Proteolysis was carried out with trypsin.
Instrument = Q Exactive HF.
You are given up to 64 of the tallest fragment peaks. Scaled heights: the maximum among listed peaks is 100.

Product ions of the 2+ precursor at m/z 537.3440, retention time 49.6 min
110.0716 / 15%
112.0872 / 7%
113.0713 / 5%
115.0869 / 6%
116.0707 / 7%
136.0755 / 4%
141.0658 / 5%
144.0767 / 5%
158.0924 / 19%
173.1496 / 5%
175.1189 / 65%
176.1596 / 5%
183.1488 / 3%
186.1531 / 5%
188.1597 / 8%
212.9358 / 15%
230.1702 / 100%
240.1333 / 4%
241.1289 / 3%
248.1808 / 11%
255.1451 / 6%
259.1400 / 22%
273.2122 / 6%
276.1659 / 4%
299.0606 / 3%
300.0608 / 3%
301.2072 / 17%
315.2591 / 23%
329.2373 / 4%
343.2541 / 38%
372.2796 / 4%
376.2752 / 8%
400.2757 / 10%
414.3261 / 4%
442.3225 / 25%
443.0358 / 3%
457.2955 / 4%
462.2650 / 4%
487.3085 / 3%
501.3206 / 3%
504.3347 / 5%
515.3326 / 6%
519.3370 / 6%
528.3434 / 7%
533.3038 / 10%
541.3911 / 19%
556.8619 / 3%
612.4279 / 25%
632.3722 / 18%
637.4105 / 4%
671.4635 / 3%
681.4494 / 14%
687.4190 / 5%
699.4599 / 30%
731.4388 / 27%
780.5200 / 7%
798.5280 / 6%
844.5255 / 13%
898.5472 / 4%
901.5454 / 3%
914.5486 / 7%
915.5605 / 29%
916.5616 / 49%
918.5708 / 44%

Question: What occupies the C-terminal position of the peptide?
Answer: That is arginine (R).

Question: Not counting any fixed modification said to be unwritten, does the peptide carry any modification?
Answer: Yes, specifically a TMT 6/10/11-plex tag on the N-terminus.

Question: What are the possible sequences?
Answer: (+229.16)-LVVASVTR (near certain)

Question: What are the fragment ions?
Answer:
cleaved tag	230.1702
y1	175.1189
b1	343.2541
b5	699.4599
y7	731.4388
b2	442.3225
b4	612.4279
a1	315.2591
y2-NH3	259.1400
b3	541.3911
y1-NH3	158.0924
y6	632.3722
b5-H2O	681.4494
y5	533.3038
imm. R-NH3	112.0872
b6-H2O	780.5200
p-H2O^2	528.3434
b6	798.5280
y4	462.2650
y2	276.1659
a2	414.3261
a5	671.4635

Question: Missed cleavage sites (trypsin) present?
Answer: No missed cleavages.

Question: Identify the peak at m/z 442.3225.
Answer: Assignment for m/z 442.3225: b2, i.e. the first 2 residues (LV), charge 1+.